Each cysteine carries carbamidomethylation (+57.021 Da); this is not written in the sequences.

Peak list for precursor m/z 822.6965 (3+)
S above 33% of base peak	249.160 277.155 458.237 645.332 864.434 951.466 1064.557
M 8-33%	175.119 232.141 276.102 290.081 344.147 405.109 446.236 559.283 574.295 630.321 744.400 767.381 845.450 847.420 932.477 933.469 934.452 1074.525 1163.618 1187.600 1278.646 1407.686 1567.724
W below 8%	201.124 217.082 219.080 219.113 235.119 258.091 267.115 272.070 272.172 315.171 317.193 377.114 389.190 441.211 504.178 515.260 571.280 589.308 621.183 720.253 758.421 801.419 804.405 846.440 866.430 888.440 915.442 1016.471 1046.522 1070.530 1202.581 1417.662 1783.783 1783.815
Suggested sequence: LYMSGMSECEDVISPHATPEGR
Conf.: secure
PTMs: only the fixed ones | Molecular formula: C102H160N28O37S3 | Monoisotopic mass: 2465.0661 Da | Matched intensity: 69% | Bond coverage: 15 of 21 | Protein match: Uncharacterized protein (g.26810, A0A1B6GKN5) | Location: 99-120 | Order not fixed by the main ion series: L1-Y2, M3-M6, S7-E8, P19-E20
Fragment ions: y1 175.12; y2 232.14; y4 458.24; y5 559.28; y6 630.32; y7 767.38; y8 864.43; y9 951.47; y10 1064.56; y11 1163.62; y12 1278.65; y13 1407.69; y14 1567.72; y16 1783.78; b2 277.16; y4-17 441.21; a2 249.16; IS internal 201.12; SE internal 217.08; MS internal 219.08; PH internal 235.12; MSG-18 internal 258.09; EC-18 internal 272.07; MSG internal 276.10; EC internal 290.08; EDV internal 344.15; SEC internal 377.11; CED internal 405.11; CEDV internal 504.18

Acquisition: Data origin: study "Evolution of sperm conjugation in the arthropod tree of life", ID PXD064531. Sample details: organism: Cuerna striata; material: spermatostyles (pooled from several males); extract: SDS-PAGE gel slice, in-gel tryptic digest; fraction: gel slice 2. The protein sample was treated with trypsin for digestion. Acquisition instrument: Orbitrap Fusion Lumos.